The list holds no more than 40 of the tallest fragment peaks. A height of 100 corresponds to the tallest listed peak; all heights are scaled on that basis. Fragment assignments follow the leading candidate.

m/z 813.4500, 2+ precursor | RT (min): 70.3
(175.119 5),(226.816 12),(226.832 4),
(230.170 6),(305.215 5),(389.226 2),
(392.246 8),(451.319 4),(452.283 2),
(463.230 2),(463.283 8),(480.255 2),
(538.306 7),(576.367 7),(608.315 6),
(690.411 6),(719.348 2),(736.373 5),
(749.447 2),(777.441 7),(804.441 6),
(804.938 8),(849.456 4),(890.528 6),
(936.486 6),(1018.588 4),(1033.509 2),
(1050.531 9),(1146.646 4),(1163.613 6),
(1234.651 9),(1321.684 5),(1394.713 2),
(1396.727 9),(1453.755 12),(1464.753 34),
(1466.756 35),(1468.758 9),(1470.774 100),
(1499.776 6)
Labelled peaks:
mz,ion
175.119,y1+
305.215,tag ion
392.246,b1+
463.230,y4-NH3+
463.283,b2+
480.255,y4+
576.367,b3+
608.315,y6+
690.411,b4+
719.348,y7-NH3+
736.373,y7+
749.447,a5+
777.441,b5+
804.441,parent-H2O++
804.938,parent-NH3++
849.456,y8+
890.528,b6+
936.486,y9+
1018.588,b7+
1033.509,y10-NH3+
1050.531,y10+
1146.646,b9+
1163.613,y11+
1234.651,y12+
Candidate: [TMTpro]-SALNSLQGAFSAR, 99%
PTMs: a TMTpro tag on the N-terminus
Formula: C64[13C]7H117N19[15N]2O22
Calculated monoisotopic mass: 1624.8858 Da
Mass error: -0.2 ppm
Matched intensity: 34%
Observed mass: 1624.885 Da

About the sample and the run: Digestion protease: trypsin. Which instrument? Orbitrap Fusion Lumos.